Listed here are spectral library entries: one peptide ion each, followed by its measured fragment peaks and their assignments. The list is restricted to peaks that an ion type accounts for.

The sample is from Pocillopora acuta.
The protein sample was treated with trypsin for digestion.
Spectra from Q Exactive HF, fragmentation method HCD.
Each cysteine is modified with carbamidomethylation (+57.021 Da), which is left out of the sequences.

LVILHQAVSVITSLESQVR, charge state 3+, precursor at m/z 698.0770
<pre>
• 175.119;643 (y1)
• 185.165;307 (a2)
• 213.159;272 (b2)
• 472.291;166 (b9-H2O^2)
• 489.279;439 (y4)
• 618.322;768 (y5)
• 731.408;572 (y6)
• 775.495;214 (b7)
• 818.436;806 (y7)
• 874.556;344 (b8)
• 919.485;999 (y8)
• 943.579;496 (b9-H2O)
• 961.598;245 (b9)
• 1032.567;277 (y9)
• 1042.641;483 (b10-H2O)
• 1114.632;148 (y10-NH3)
</pre>
Est. probability: 99%